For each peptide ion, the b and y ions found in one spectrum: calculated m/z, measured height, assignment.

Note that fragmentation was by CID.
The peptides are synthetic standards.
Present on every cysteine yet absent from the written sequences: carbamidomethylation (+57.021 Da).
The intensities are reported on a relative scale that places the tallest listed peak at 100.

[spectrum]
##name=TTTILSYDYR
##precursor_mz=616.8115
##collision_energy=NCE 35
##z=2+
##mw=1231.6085
m/z	intensité	attribution
203.103	6.6	b2
304.150	3.3	b3
338.182	50.8	y2
417.234	16.4	b4
453.209	13.1	y3
515.764	16.4	y8++
530.318	31.2	b5
566.288	1.6	y9++
703.305	100.0	y5
780.414	1.6	b7
816.389	86.9	y6
895.441	11.5	b8
929.473	18.0	y7
1030.520	36.1	y8

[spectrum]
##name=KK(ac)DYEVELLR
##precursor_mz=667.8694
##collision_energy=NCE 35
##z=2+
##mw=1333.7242
m/z	intensité	attribution
288.203	4.0	y2
299.208	15.0	b2
401.287	18.0	y3
414.235	14.0	b3
530.330	18.0	y4
577.298	4.0	b4
603.822	16.0	y9++
629.398	29.0	y5
706.341	8.0	b5
758.441	21.0	y6
805.409	7.0	b6
921.504	62.0	y7
934.452	14.0	b7
1036.531	100.0	y8
1047.536	7.0	b8
1160.620	10.0	b9
1206.636	87.0	y9

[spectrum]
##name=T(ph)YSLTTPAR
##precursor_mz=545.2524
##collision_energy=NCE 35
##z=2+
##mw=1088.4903
m/z	intensité	attribution
175.119	21.0	y1
246.156	7.0	y2
329.698	8.0	y6++
343.209	94.0	y3
345.085	47.0	b2
373.214	16.0	y7++
432.117	78.0	b3
444.257	100.0	y4
454.745	13.0	y8++
646.248	62.0	b5
658.388	65.0	y6
745.420	77.0	y7
747.296	23.0	b6
844.349	4.0	b7
908.484	2.0	y8
915.386	11.0	b8

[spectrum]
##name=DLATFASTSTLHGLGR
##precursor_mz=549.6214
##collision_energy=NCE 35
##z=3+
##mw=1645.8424
m/z	intensité	attribution
229.118	11.0	b2
300.155	7.0	b3
377.222	3.0	y7++
401.203	8.0	b4
402.246	4.0	y4
420.738	3.0	y8++
471.262	11.0	y9++
514.778	27.0	y10++
539.305	5.0	y5
619.309	5.0	b6
623.831	38.0	y12++
652.389	1.0	y6
674.354	60.0	y13++
706.341	4.0	b7
709.873	100.0	y14++
753.437	1.0	y7
840.469	1.0	y8

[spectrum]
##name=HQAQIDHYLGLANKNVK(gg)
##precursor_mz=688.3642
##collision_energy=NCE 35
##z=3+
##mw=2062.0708
m/z	intensité	attribution
237.637	1.0	y3++
261.156	33.0	y1
266.125	10.0	b2
289.656	2.0	b5++
301.685	4.0	y4++
337.162	4.0	b3
347.169	3.0	b6++
358.706	7.0	y5++
360.224	18.0	y2
394.225	8.0	y6++
415.699	64.0	b7++
465.220	4.0	b4
474.267	11.0	y3
479.277	3.0	y8++
497.230	100.0	b8++
535.819	9.0	y9++
553.773	48.0	b9++
578.305	13.0	b5
582.283	67.0	b10++
602.362	14.0	y4
617.351	20.0	y10++
638.825	78.0	b11++
674.344	43.0	b12++
693.331	8.0	b6
716.405	38.0	y5
731.365	11.0	b13++
743.394	11.0	y12++
787.442	48.0	y6
795.413	16.0	b14++
799.936	14.0	y13++
830.390	18.0	b7
852.434	20.0	b15++
863.965	6.0	y14++
899.484	79.0	y15++
900.526	23.0	y7
901.968	59.0	b16++
957.548	53.0	y8
963.513	38.0	y16++
993.454	5.0	b8
1070.632	20.0	y9
1106.538	4.0	b9
1163.559	2.0	b10
1233.695	5.0	y10
1276.643	3.0	b11
1347.680	2.0	b12
1370.754	1.0	y11

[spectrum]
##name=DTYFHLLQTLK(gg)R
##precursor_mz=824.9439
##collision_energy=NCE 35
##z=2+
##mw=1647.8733
m/z	intensité	attribution
380.145	6.0	b3
417.257	15.0	y2
445.724	6.0	b7++
527.214	3.0	b4
530.341	10.0	y3
561.841	36.0	y8++
631.389	35.0	y4
635.375	32.0	y9++
664.273	32.0	b5
716.907	15.0	y10++
737.888	2.0	b11++
759.447	74.0	y5
767.430	25.0	y11++
777.357	51.0	b6
872.531	100.0	y6
890.441	30.0	b7
985.615	71.0	y7
1018.499	17.0	b8
1119.547	4.0	b9
1122.674	49.0	y8
1232.631	3.0	b10
1269.743	6.0	y9
1474.769	10.0	b11

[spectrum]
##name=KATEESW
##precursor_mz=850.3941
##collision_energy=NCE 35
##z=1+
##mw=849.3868
m/z	intensité	attribution
292.129	9.0	y2
301.187	7.0	b3
421.172	5.0	y3
430.230	26.0	b4
559.272	78.0	b5
646.304	100.0	b6
651.262	20.0	y5
722.299	12.0	y6

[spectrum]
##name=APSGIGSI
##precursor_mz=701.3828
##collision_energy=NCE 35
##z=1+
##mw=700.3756
m/z	intensité	attribution
219.134	2.0	y2
256.129	5.0	b3
276.155	7.0	y3
313.151	14.0	b4
389.239	6.0	y4
426.235	100.0	b5
446.261	14.0	y5
483.256	50.0	b6
533.293	20.0	y6
570.288	55.0	b7
630.346	35.0	y7

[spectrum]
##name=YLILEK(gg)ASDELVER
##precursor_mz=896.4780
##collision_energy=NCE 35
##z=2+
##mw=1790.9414
m/z	intensité	attribution
277.155	15.0	b2
304.162	15.0	y2
390.239	20.0	b3
403.230	22.0	y3
424.211	3.0	y7++
473.274	2.0	b7++
503.323	8.0	b4
516.314	23.0	y4
516.790	3.0	b8++
574.303	1.0	b9++
580.799	16.0	y9++
632.365	14.0	b5
638.825	1.0	b10++
645.357	56.0	y5
695.367	2.0	b11++
701.862	59.0	y11++
758.404	62.0	y12++
760.384	38.0	y6
809.422	6.0	b13++
814.946	5.0	y13++
847.416	95.0	y7
874.503	59.0	b6
918.453	100.0	y8
945.540	29.0	b7
1032.572	28.0	b8
1147.599	21.0	b9
1160.591	61.0	y9
1276.642	8.0	b10
1289.633	56.0	y10
1389.726	16.0	b11
1402.717	34.0	y11
1488.794	24.0	b12
1515.801	4.0	y12
1617.837	11.0	b13

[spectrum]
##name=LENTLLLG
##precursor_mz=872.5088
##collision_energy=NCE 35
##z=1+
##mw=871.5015
m/z	intensité	attribution
458.225	1.5	b4
571.309	25.8	b5
630.382	3.0	y6
684.393	60.6	b6
759.425	3.0	y7
797.477	100.0	b7

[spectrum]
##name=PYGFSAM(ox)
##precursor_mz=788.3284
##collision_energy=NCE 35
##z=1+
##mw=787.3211
m/z	intensité	attribution
237.090	4.5	y2
261.123	11.9	b2
318.145	47.8	b3
324.122	16.4	y3
465.213	73.1	b4
471.191	23.9	y4
528.212	41.8	y5
552.245	58.2	b5
623.282	100.0	b6
691.276	20.9	y6

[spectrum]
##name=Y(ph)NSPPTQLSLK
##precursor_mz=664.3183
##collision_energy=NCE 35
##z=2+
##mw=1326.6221
m/z	intensité	attribution
260.197	3.0	y2
347.229	12.0	y3
358.080	61.0	b2
442.266	10.0	y8++
445.112	32.0	b3
460.313	9.0	y4
485.782	12.0	y9++
542.165	2.0	b4
588.372	6.0	y5
639.217	2.0	b5
689.419	1.0	y6
740.265	1.0	b6
786.472	12.0	y7
868.324	5.0	b7
883.525	100.0	y8
970.557	45.0	y9
981.408	10.0	b8
1068.440	3.0	b9
1181.524	6.0	b10

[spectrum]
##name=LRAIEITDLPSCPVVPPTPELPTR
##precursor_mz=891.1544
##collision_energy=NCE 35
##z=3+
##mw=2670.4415
m/z	intensité	attribution
356.703	2.0	y6++
373.219	2.0	y3
486.303	3.0	y4
504.280	49.0	y9++
553.814	3.0	y10++
583.356	1.0	b5
651.874	7.0	y12++
685.361	4.0	b12++
696.440	3.0	b6
712.399	9.0	y6
731.890	2.0	y13++
733.887	2.0	b13++
775.406	2.0	y14++
783.421	13.0	b14++
797.488	3.0	b7
813.446	2.0	y7
823.932	28.0	y15++
832.956	83.0	b15++
880.474	3.0	y16++
881.482	5.0	b16++
910.499	7.0	y8
912.515	4.0	b8
930.008	2.0	b17++
980.532	7.0	b18++
988.512	1.0	y18++
1007.552	100.0	y9
1025.599	12.0	b9
1029.059	2.0	b19++
1093.580	2.0	b20++
1106.620	5.0	y10
1150.122	6.0	b21++
1205.689	1.0	y11
1209.684	2.0	b11
1302.742	5.0	y12
1369.714	6.0	b12
1565.836	2.0	b14
1664.904	13.0	b15

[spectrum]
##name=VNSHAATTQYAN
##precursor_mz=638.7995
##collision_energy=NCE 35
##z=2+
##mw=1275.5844
m/z	intensité	attribution
204.098	4.0	y2
367.161	12.0	y3
438.210	2.0	b4
495.220	10.0	y4
509.247	3.0	b5
532.244	3.0	y10++
537.254	25.0	b10++
572.773	100.0	b11++
580.284	19.0	b6
589.265	4.0	y11++
596.267	11.0	y5
681.331	14.0	b7
697.315	10.0	y6
768.352	2.0	y7
782.379	11.0	b8
910.438	28.0	b9
1073.501	26.0	b10
1144.538	19.0	b11